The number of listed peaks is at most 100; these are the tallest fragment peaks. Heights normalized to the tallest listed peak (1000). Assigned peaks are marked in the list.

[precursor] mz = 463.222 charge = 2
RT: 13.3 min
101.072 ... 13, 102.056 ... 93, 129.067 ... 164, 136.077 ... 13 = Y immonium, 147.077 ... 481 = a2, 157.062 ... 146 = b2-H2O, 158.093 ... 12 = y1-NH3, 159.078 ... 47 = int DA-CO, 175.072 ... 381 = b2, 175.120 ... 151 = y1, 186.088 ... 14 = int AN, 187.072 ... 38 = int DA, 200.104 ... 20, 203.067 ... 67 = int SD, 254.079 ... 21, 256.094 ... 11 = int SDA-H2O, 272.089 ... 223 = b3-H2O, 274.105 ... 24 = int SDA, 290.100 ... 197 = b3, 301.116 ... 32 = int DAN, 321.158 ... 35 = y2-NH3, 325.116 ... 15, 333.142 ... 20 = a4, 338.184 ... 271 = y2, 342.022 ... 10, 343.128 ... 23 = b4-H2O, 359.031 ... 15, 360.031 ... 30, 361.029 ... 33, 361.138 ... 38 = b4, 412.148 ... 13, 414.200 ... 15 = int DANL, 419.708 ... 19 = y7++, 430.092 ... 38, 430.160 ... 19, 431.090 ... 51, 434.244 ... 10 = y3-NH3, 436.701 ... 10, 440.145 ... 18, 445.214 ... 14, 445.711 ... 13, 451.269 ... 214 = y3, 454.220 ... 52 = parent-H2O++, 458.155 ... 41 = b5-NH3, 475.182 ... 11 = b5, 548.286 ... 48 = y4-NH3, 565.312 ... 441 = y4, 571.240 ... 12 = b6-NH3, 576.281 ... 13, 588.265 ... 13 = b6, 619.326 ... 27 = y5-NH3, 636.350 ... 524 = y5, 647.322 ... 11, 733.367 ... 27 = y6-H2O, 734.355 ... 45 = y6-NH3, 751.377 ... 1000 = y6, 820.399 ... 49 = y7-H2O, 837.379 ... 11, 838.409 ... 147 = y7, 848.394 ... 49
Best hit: SSDANLYR, probability 99%
Chemical formula: C38H60N12O15
Calculated monoisotopic mass: 924.4301 Da
Bonds covered: 7 of 7
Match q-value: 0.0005
Protein: Cathelicidin antimicrobial peptide (CAMP, P49913)
Position in protein: 50-57
Taxon: Homo sapiens

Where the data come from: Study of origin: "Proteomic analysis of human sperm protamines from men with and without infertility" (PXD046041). Origin (species): Homo sapiens. Sample conditions: material: sperm; extract: acid-extracted protamines, gel bands of protamine 1 and 2. Cleavage enzyme: trypsin. Data acquired on Orbitrap Fusion Lumos.